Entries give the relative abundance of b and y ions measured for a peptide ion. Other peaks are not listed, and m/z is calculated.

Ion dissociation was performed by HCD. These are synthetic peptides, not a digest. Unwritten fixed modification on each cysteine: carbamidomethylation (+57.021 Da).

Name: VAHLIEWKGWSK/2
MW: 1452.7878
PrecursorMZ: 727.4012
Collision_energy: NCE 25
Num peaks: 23
147.1128 7 y1
171.1128 2 b2
234.1448 13 y2
308.1717 47 b3
420.2242 4 y3
421.2558 37 b4
477.2456 15 y4
534.3398 21 b5
573.8190 2 y9 2+
605.3406 7 y5
610.8324 2 b10 2+
642.3484 100 y10 2+
654.3484 5 b11 2+
663.3824 12 b6
677.8669 23 y11 2+
791.4199 15 y6
849.4617 7 b7
920.4625 29 y7
977.5567 5 b8
1033.5465 47 y8
1146.6306 28 y9
1220.6575 6 b10
1283.6896 3 y10

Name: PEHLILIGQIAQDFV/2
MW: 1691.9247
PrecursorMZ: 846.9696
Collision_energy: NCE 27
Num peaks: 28
118.0863 8 y1
227.1026 9 b2
265.1547 33 y2
364.1616 15 b3
380.1816 11 y3
477.2456 39 b4
501.2926 30 b9 2+
508.2402 18 y4
557.8346 15 b10 2+
579.2773 15 y5
590.3297 62 b5
593.3531 14 b11 2+
657.3824 5 b12 2+
692.3614 8 y6
703.4138 86 b6
714.8959 71 b13 2+
788.4301 15 b14 2+
816.4978 100 b7
873.5193 13 b8
877.4414 11 y8
990.5255 7 y9
1001.5778 57 b9
1103.6095 8 y10
1114.6619 41 b10
1185.6990 31 b11
1216.6936 4 y11
1313.7576 11 b12
1428.7845 13 b13

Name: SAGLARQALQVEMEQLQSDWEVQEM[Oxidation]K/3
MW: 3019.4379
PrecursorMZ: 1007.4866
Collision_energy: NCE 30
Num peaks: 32
147.1128 18 y1
159.0764 5 b2
212.0990 5 y3 2+
216.0979 21 b3
294.1482 43 y2
329.1819 8 b4
423.1908 51 y3
434.7536 5 b9 2+
498.7829 67 b10 2+
548.3171 42 b11 2+
551.2494 85 y4
556.3202 19 b6
612.8384 59 b12 2+
650.3178 60 y5
678.3586 16 b13 2+
684.3787 15 b7
742.8799 17 b14 2+
755.4158 48 b8
779.3604 39 y6
806.9092 20 b15 2+
863.4512 26 b16 2+
868.4999 90 b9
965.4397 44 y7
996.5585 100 b10
1080.4667 25 y8
1095.6270 78 b11
1167.4987 69 y9
1224.6696 89 b12
1295.5573 40 y10
1355.7100 31 b13
1408.6414 24 y11
1484.7526 34 b14

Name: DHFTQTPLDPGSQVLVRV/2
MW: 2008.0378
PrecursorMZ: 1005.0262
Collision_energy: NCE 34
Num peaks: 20
253.0931 80 b2
274.1874 4 y2
373.2558 2 y3
400.1616 46 b3
486.3398 4 y4
501.2092 14 b4
585.4083 2 y5
629.2678 10 b5
713.4669 1 y6
730.3155 12 b6
940.4523 1 b8
947.5127 1 y17 2+
954.5731 100 y9
1055.4792 6 b9
1069.6000 4 y10
1182.6841 1 y11
1279.7368 24 y12
1380.7845 5 y13
1508.8431 1 y14
1609.8907 2 y15

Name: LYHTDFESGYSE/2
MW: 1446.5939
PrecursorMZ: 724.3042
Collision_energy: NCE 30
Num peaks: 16
148.0604 39 y1
235.0925 100 y2
277.1547 3 b2
398.1558 7 y3
414.2136 14 b3
497.2193 2 b8 2+
515.2612 5 b4
525.7300 3 b9 2+
542.2093 2 y5
630.2882 11 b5
777.3566 13 b6
906.3992 19 b7
993.4312 11 b8
1050.4528 34 b9
1213.5160 16 b10
1300.5481 3 b11

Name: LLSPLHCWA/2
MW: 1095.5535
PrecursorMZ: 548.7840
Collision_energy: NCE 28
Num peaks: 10
227.1754 48 b2
276.1343 5 y2
314.2074 16 b3
392.1840 15 y6 2+
435.7000 10 y7 2+
573.2238 20 y4
686.3079 5 y5
783.3607 38 y6
870.3927 100 y7
983.4767 11 y8

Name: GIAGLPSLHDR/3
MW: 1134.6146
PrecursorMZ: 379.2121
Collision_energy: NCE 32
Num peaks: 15
171.1128 33 b2
175.1190 37 y1
214.1060 5 y3 2+
242.1499 6 b3
270.6481 6 y4 2+
290.1459 9 y2
314.1641 10 y5 2+
362.6905 100 y6 2+
419.2325 2 y7 2+
427.2048 29 y3
540.2889 28 y4
627.3209 67 y5
724.3737 93 y6
837.4577 1 y7
894.4792 2 y8